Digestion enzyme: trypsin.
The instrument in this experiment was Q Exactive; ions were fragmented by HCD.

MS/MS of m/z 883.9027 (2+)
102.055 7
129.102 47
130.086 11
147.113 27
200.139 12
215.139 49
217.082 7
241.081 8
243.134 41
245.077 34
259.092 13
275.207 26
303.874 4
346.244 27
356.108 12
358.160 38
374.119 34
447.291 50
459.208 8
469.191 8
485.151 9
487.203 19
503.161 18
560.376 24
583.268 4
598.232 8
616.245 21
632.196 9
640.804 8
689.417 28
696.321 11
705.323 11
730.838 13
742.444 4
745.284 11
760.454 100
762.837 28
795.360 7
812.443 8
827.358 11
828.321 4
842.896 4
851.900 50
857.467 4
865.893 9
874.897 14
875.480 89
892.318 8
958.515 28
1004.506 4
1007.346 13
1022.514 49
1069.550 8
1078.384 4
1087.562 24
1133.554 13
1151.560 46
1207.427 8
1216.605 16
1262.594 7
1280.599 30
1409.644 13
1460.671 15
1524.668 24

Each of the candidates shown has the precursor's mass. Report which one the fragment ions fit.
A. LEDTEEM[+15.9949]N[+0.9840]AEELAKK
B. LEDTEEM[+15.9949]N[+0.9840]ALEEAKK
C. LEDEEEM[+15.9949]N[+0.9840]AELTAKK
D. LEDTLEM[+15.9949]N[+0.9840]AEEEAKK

Best fit: C
Ion types: b and y; matched: 11 for A, 11 for B, 26 for C and 11 for D.

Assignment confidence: 99%
Fragment matches:
147.11	y1+
275.21	y2+
346.24	y3+
447.29	y4+
560.38	y5+
689.42	y6+
760.45	y7+
875.48	y8+
1022.51	y9+
1151.56	y10+
1280.60	y11+
640.80	y11++
1409.64	y12+
705.32	y12++
1524.67	y13+
762.84	y13++
827.36	y14++
243.13	b2+
358.16	b3+
487.20	b4+
616.25	b5+
745.28	b6+
892.32	b7+
1007.35	b8+
1078.38	b9+
1207.43	b10+
129.10	y1-H2O+
130.09	y1-NH3+
742.44	y7-H2O+
857.47	y8-H2O+
958.52	y9-CH4SO+
1004.51	y9-H2O+
1087.56	y10-CH4SO+
1133.55	y10-H2O+
1216.61	y11-CH4SO+
1262.59	y11-H2O+
696.32	y12-H2O++
1460.67	y13-CH4SO+
730.84	y13-CH4SO++
795.36	y14-CH4SO++
469.19	b4-H2O+
598.23	b5-H2O+
828.32	b7-CH4SO+
215.14	a2+
459.21	a4+
851.90	precursor-CH4SO++
874.90	precursor-H2O++
200.14	int AK
217.08	int ED-CO
241.08	int EE-H2O
245.08	int ED
259.09	int EE
356.11	int EDE-H2O
374.12	int EDE
503.16	int EDEE
102.06	imm. E